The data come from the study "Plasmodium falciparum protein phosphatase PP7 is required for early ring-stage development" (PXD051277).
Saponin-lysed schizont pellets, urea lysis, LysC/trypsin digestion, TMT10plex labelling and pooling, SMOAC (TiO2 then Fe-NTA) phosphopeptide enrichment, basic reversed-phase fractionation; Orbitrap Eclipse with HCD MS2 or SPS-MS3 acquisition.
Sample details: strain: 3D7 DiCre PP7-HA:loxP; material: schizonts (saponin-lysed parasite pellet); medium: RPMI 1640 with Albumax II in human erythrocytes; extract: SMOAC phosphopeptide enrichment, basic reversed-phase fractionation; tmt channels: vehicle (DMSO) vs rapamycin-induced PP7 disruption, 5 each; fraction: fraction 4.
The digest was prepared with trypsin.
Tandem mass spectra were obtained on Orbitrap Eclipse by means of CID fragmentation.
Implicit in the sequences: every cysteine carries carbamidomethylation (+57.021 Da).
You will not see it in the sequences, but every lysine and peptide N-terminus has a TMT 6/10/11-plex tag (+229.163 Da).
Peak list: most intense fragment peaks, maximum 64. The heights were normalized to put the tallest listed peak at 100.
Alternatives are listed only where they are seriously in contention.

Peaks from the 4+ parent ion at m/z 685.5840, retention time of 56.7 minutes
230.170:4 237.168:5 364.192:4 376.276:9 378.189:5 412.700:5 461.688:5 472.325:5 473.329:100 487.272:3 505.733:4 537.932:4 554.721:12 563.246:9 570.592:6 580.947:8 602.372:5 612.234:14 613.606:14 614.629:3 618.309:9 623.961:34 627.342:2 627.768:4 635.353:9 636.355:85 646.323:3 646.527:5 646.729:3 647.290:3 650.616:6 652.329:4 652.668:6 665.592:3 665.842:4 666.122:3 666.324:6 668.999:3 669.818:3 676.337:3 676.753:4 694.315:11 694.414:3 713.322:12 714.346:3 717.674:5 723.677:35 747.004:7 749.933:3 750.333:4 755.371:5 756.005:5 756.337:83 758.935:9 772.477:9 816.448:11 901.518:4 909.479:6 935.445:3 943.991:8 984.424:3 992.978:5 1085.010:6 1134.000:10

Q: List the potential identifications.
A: EQMHS[+79.9663]GEDEKEELGEPK
Match confidence: secure

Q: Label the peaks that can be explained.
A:
- 376.276: y1+
- 473.329: y2+
- 237.168: y2++
- 602.372: y3+
- 772.477: y5+
- 901.518: y6+
- 694.414: y8++
- 758.935: y9++
- 816.448: y10++
- 909.479: y12++
- 992.978: y13++
- 487.272: b2+
- 618.309: b3+
- 755.371: b4+
- 378.189: b4++
- 461.688: b5++
- 554.721: b7++
- 612.234: b8++
- 676.753: b9++
- 570.592: b10+++
- 613.606: b11+++
- 984.424: b12++
- 694.315: b13+++
- 713.322: b14+++
- 1134.000: b15++
- 756.337: b15+++
- 749.933: y9-H2O++
- 943.991: y13-H3PO4++
- 412.700: b5-H3PO4++
- 505.733: b7-H3PO4++
- 563.246: b8-H3PO4++
- 627.768: b9-H3PO4++
- 935.445: b12-H3PO4++
- 1085.010: b15-H3PO4++
- 230.170: tag ion